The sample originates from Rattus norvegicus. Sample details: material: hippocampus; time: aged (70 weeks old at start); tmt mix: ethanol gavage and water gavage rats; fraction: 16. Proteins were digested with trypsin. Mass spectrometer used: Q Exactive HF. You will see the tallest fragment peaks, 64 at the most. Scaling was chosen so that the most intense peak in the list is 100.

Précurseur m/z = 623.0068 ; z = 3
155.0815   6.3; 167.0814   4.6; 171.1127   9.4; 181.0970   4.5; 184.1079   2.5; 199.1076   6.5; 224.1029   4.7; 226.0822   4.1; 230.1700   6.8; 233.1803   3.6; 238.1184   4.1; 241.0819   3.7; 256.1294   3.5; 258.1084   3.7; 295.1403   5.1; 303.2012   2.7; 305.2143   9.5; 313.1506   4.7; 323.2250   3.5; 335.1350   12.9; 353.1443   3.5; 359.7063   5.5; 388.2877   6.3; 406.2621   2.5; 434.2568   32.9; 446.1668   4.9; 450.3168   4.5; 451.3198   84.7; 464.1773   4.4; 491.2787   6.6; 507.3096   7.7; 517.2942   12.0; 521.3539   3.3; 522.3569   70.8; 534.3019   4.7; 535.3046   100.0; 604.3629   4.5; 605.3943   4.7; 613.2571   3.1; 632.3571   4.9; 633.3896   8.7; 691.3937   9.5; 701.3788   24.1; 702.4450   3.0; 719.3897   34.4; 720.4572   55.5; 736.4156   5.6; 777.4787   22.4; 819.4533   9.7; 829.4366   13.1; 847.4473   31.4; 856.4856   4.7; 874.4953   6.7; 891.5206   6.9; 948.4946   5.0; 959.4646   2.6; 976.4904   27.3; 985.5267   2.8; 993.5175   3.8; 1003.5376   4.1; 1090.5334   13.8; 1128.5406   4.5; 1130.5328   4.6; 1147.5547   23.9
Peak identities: y1 +K(+304.21) = 451.3198, y2 +A = 522.3569, y4 +PT = 720.4572, y5 +G = 777.4787, y6 +N = 891.5206, b1 +(+304.21)-E = 434.2568, b2 +T = 535.3046, b3 +P = 632.3571, b4 +S = 719.3897, b5 +Q = 847.4473, b6 +E = 976.4904, b7 +N = 1090.5334, b8 +G = 1147.5547, y3-H2O = 605.3943, y3-H2O²⁺ = 303.2012, y4-H2O = 702.4450, y6-NH3 = 874.4953, y7-NH3 = 1003.5376, b2-H2O = 517.2942, b4-H2O = 701.3788, b5-H2O = 829.4366, b6-NH3 = 959.4646, b8-NH3 = 1130.5328, a1 = 406.2621, a2 = 507.3096, a3 = 604.3629, a4 = 691.3937, a5 = 819.4533, a6 = 948.4946, int(GP) = 155.0815, int(TP-CO) = 171.1127, int(TP-H2O) = 181.0970, int(TP) = 199.1076, int(GPT-H2O) = 238.1184, int(GPT) = 256.1294, int(QE) = 258.1084, int(PSQ-H2O) = 295.1403, int(PSQ) = 313.1506, int(PSQENG) = 613.2571, cleaved tag = 305.2143
Putative IDs:
- (+304.21)-ETPSQENGPTAK(+304.21) (confidence 0.99)
Modifications: a TMTpro tag on the N-terminus and a TMTpro tag on K12; Formula: C67[13C]14H133N17[15N]4O28; Calculated mass: 1865.9980 Da; Precursor mass error: +0.3 ppm; Explained intensity: 85%; Species: Rattus norvegicus; Residues whose order the peaks leave open: P9-T10